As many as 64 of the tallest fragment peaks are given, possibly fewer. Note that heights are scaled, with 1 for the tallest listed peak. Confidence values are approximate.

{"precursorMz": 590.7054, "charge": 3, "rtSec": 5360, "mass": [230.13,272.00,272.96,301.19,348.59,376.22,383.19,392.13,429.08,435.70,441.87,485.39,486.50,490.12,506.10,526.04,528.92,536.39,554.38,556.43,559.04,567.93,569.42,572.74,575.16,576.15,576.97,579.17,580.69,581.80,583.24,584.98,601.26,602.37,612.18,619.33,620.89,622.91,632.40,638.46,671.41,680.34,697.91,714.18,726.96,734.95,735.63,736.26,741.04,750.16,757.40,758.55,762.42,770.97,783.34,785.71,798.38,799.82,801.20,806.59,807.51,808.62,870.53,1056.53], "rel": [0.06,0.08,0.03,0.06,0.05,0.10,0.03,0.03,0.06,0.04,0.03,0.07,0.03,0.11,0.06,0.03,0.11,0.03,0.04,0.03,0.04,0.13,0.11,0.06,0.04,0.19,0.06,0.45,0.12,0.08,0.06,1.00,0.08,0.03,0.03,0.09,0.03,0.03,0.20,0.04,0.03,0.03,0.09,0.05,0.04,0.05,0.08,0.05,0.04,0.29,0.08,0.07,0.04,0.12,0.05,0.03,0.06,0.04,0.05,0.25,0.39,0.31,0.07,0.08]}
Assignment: [+229.1629]-AQATISVLQK[+229.1629]PR
Estimated confidence: high
Mass error: +0.8 ppm | Share of listed intensity explained: 19% | Cleavages seen: 9 of 11 | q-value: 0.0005 | Measured neutral mass: 1769.094 Da
Labelled peaks: y2+ = 272.00, b1+ = 301.19, y5++ = 435.70, y6++ = 485.39, y7++ = 528.92, b4-H2O+ = 583.24, b4+ = 601.26, b4+ 13C = 602.37, y10++ = 671.41, b10++ = 750.16, y4+ = 757.40, b6-H2O+ = 783.34, b11++ = 798.38, y5+ = 870.53, y7+ = 1056.53

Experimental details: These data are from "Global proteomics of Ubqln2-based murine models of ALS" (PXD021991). The study covers Homo sapiens and Mus musculus. Sample details: material: hippocampus; tmt channels: Ubqln2 knockout and wild type littermates mixed; method: TMT10-plex SPS-MS3, Orbitrap Fusion; fraction: 7. Enzyme used for proteolysis: trypsin. The method of fragmentation was CID. Fragments were measured at unit resolution, so match them within 0.5 m/z.